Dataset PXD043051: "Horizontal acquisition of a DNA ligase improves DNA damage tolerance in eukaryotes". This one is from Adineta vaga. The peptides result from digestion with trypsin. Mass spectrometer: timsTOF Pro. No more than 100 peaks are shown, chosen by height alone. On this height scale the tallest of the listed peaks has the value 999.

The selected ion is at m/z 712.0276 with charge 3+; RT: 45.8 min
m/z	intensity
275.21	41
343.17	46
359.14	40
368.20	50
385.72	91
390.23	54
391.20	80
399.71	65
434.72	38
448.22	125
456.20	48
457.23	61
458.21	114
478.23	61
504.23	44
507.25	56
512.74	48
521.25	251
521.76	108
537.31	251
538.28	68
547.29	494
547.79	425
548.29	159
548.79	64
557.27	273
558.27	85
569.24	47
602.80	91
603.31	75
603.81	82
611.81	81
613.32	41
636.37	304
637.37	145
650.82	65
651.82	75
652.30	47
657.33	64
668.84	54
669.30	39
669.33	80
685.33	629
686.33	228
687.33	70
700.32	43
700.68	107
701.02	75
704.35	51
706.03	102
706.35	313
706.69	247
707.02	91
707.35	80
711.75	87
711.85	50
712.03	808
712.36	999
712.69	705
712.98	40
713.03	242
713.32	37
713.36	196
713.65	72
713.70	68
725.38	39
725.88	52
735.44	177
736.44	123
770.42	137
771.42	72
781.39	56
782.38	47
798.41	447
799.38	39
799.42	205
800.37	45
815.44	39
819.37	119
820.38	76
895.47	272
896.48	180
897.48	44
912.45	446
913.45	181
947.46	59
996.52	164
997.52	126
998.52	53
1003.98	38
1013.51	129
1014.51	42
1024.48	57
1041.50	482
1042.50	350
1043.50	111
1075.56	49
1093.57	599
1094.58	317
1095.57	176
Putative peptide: GDRLDQLNEPTC(+57.02)VVFDKK
How sure: 99%
Close rivals: none found
PTMs: carbamidomethylation on C12 | Theoretical neutral mass: 2133.0525 Da | Matched intensity: 88% | Backbone bonds with an ion: 12 of 17 | Neutral mass: 2133.061 Da
Fragment annotation:
275.21 y2
390.23 y3
537.31 y4
636.37 y5
735.44 y6
895.47 y7
996.52 y8
1093.57 y9
547.29 y9++
611.81 y10++
668.84 y11++
725.38 y12++
557.27 b5
685.33 b6
343.17 b6++
798.41 b7
399.71 b7++
912.45 b8
1041.50 b9
521.25 b9++
700.32 b12++
799.38 b14++
1075.56 y9-H2O
538.28 y9-H2O++
602.80 y10-H2O++
781.39 b7-NH3
391.20 b7-NH3++
448.22 b8-NH3++
1024.48 b9-NH3
512.74 b9-NH3++
657.33 a6
770.42 a7
1013.51 a9
706.03 parent-H2O+++
706.35 parent-NH3+++
712.03 parent+++
359.14 internal PTC(+57.02)
458.21 internal PTC(+57.02)V
704.35 internal PTC(+57.02)VVF
521.76 b9++ isotope
547.79 y9++ isotope
548.29 y9++ 2nd isotope
548.79 y9++ 3rd isotope
558.27 b5 isotope
603.31 y10-H2O++ isotope
603.81 y10-H2O++ 2nd isotope
637.37 y5 isotope
669.33 y11++ isotope
686.33 b6 isotope
687.33 b6 2nd isotope
706.69 parent-NH3+++ isotope
707.02 parent-NH3+++ 2nd isotope
707.35 parent-NH3+++ 3rd isotope
712.36 parent+++ isotope
712.69 parent+++ 2nd isotope
713.03 parent+++ 3rd isotope
725.88 y12++ isotope
736.44 y6 isotope
771.42 a7 isotope
799.42 b7 isotope
896.48 y7 isotope
897.48 y7 2nd isotope
913.45 b8 isotope
997.52 y8 isotope
998.52 y8 2nd isotope
1014.51 a9 isotope
1042.50 b9 isotope
1043.50 b9 2nd isotope
1094.58 y9 isotope
1095.57 y9 2nd isotope